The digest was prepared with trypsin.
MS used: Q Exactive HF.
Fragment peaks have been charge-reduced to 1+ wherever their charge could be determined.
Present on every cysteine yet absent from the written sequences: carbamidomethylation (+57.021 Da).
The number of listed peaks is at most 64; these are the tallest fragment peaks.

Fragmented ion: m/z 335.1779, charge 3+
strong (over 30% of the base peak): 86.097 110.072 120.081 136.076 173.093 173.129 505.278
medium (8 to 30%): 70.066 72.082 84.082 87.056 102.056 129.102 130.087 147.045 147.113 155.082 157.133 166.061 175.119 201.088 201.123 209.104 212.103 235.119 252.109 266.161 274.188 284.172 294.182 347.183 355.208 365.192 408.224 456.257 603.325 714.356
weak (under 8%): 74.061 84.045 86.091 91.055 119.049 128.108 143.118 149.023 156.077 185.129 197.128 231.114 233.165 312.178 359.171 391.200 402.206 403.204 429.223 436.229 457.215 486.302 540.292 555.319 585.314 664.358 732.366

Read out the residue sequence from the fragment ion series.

Precursor m/z 335.1779 at 3+ works out to 1002.512 Da neutral mass.

y ladder from the C-terminus, baseline water + proton = 19.018:
y1 147.113: +128.095 = K
y2 284.172: +137.059 = H
y3 355.208: +71.036 = A
y4 456.257: +101.049 = T
y5 603.325: +147.068 = F
y6 732.366: +129.041 = E
MH+ - last y ion: 271.15 = a gap that this step does not resolve

Combined: [gap 271.15]EFTAHK. These steps give only the mass of each gap.

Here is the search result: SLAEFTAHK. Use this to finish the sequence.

271.15 Da is SLA, whose residues add up to 271.153.
Whole peptide: calculated 1002.513 Da, measured 1002.512.

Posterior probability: 99%
Matched peaks: 173.13 is a(2) | 86.10 is imm. L/I | 110.07 is imm. H | 120.08 is imm. F | 129.10 is y(1)-H2O | 603.33 is y(5) | 84.08 is imm. K-NH3 | 201.12 is b(2) | 102.06 is imm. E | 147.11 is y(1) | 714.36 is y(6)-H2O | 284.17 is y(2) | 456.26 is y(4) | 355.21 is y(3) | 266.16 is y(2)-H2O | 130.09 is y(1)-NH3 | 84.05 is imm. E-H2O | 402.21 is y(7) 2+ | 74.06 is y(1) 2+ | 585.31 is y(5)-H2O | 732.37 is y(6)